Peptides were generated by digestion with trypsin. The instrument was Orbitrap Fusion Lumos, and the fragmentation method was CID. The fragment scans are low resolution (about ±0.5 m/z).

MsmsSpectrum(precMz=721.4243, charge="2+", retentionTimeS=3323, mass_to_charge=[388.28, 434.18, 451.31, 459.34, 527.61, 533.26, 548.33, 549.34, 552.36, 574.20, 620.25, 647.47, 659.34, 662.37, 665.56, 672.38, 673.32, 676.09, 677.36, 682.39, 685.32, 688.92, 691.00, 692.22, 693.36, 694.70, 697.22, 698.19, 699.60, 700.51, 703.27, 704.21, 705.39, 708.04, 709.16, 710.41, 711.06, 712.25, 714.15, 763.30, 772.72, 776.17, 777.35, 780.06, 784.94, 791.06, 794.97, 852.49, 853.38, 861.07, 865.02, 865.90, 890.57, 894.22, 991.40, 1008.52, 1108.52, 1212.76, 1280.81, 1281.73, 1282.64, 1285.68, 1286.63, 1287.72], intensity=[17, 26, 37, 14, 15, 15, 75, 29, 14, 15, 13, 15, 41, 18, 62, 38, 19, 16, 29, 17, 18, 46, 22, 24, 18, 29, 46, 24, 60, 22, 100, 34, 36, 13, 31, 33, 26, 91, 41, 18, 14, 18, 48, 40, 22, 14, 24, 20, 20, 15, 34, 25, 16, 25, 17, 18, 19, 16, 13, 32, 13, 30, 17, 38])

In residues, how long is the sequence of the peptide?
7 residues in total.

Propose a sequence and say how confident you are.
(+304.21)-EVEDLTK(+304.21)
Chance of being right: 99%
Alternatives: none

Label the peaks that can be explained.
b1 (434.18); y1 (451.31); b2 (533.26); y2 (552.36); y3-H2O (647.47); b3 (662.37); y3 (665.56); prec-H2O++ (712.25); b4 (777.35); b5 (890.57); b6 (991.40); y6 (1008.52)